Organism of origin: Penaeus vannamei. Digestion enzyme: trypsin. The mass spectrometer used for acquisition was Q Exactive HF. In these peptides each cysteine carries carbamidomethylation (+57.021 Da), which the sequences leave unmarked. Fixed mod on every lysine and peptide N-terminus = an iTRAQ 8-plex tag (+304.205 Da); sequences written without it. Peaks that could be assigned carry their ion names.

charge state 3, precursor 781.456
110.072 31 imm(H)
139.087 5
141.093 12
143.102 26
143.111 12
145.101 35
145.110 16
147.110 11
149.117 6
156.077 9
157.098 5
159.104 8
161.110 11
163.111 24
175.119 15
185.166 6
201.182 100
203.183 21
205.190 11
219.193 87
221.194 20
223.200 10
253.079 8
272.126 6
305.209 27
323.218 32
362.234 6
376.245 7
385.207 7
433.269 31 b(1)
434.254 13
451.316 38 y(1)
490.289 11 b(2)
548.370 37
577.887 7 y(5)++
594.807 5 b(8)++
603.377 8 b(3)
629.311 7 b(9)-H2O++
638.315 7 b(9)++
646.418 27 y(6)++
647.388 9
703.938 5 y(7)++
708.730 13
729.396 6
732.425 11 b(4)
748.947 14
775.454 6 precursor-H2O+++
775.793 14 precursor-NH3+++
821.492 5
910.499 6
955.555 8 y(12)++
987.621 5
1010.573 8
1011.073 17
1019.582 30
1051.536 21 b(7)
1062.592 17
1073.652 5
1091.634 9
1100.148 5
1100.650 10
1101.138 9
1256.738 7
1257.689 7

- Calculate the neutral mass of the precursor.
  Mass (neutral) 2341.346 Da, computed as (m/z − 1.00728) × 3.

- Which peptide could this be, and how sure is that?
  QGIEGFDHSALKK, probability 99%

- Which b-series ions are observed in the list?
  b1, b2, b3, b4, b7, b8 and b9.